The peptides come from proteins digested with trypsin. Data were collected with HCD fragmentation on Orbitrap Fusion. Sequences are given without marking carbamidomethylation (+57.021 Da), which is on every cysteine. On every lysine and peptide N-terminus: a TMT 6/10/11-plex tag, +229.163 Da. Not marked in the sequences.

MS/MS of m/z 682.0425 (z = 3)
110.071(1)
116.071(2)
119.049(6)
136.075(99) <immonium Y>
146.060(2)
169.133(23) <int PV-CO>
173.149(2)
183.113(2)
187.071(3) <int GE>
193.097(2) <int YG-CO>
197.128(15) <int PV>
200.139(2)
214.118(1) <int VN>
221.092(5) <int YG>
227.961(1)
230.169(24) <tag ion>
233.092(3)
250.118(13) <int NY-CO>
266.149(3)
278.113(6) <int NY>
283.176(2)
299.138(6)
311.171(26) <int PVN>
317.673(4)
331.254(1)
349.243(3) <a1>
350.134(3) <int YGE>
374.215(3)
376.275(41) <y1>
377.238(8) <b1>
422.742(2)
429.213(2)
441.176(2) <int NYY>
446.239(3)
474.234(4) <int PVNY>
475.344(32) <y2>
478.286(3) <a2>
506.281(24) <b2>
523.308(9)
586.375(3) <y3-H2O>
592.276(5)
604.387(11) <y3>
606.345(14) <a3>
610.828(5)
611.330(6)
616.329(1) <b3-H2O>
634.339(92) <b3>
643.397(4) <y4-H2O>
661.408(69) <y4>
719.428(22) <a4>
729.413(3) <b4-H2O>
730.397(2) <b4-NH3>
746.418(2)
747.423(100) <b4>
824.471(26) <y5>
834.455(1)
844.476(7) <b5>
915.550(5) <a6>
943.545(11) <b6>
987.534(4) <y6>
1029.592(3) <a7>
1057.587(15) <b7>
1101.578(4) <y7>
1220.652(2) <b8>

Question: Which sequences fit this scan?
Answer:
1. FEQLPVNYYGEVK: 0.99